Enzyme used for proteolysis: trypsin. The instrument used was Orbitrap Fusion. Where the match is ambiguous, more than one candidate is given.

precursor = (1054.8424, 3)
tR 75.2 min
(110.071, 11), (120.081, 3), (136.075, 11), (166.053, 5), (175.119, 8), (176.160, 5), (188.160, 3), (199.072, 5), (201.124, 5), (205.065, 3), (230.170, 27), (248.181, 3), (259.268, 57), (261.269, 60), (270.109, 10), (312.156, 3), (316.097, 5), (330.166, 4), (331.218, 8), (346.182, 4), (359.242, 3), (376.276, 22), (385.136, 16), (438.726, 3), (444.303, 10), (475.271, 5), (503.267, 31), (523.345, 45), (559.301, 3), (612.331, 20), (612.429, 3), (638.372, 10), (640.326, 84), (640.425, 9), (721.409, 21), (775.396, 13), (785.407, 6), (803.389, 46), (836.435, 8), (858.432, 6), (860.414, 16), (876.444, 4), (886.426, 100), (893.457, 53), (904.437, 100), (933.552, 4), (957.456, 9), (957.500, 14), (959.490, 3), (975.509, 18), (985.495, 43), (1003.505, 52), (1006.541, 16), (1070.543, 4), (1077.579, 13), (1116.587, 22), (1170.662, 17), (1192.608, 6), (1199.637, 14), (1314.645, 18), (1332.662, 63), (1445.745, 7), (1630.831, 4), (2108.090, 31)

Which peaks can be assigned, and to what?
mz,ion
376.276,y1 +K(+229.16)
523.345,y2 +F
638.372,y3 +D
785.407,y4 +M(+15.99)
957.456,y6 +GD
1070.543,y7 +L
503.267,b3 +(+229.16)-SGE
640.326,b4 +H
803.389,b5 +Y
904.437,b6 +T
1003.505,b7 +V
1116.587,b8 +L
1332.662,b10 +TD
1445.745,b11 +I
1630.831,b13 +QG
721.409,y4-CH4SO
836.435,y5-CH4SO
893.457,y6-CH4SO
1006.541,y7-CH4SO
1077.579,y8-CH4SO
1192.608,y9-CH4SO
886.426,b6-H2O
985.495,b7-H2O
1199.637,b9-H2O
1314.645,b10-H2O
475.271,a3
612.331,a4
775.396,a5
876.444,a6
975.509,a7
201.124,internal TV
205.065,internal GM(+15.99)
312.156,internal LTD-H2O
330.166,internal LTD
110.071,imm. H
120.081,imm. F
136.075,imm. Y
230.170,tag ion

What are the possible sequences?
(+229.16)-SGEHYTVLTDIQGM(+15.99)EDALGDM(+15.99)DFK(+229.16) - 0.99

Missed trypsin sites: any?
None were missed.